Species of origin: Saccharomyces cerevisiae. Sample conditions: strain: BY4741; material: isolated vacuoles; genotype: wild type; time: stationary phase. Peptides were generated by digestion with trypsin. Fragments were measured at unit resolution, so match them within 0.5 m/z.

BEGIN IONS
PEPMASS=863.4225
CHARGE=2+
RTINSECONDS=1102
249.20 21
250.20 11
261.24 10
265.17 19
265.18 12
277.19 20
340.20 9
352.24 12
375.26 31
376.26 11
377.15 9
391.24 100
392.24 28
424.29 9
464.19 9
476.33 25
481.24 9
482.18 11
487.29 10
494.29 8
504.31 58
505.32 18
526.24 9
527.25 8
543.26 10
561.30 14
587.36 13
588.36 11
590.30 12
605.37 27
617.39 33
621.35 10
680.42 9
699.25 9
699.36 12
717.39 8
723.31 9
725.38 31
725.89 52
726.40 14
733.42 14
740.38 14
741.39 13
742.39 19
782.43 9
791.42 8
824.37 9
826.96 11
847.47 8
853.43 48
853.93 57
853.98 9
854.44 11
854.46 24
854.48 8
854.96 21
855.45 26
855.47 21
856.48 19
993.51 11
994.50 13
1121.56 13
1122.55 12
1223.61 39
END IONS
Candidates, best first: {"YINLTQC(cam)DTLEDLK": "99%"}
Formula: C74H120N18O27S
Precursor error: +0.8 ppm
Share of listed intensity explained: 45%
Cleavages seen: 6 of 13
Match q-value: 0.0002
Neutral mass: 1724.830 Da
Explained peaks:
mz,ion
375.26,y3+
617.39,y5+
993.51,y8+
1121.56,y9+
561.30,y9++
725.38,y12++
277.19,b2+
391.24,b3+
605.37,b5+
733.42,b6+
587.36,b5-H2O+
249.20,a2+
476.33,a4+
487.29,b4-NH3+ or y4-NH3+
504.31,y4+ or b4+
853.93,p-H2O++
376.26,y3+ isotope
392.24,b3+ isotope
1122.55,y9+ isotope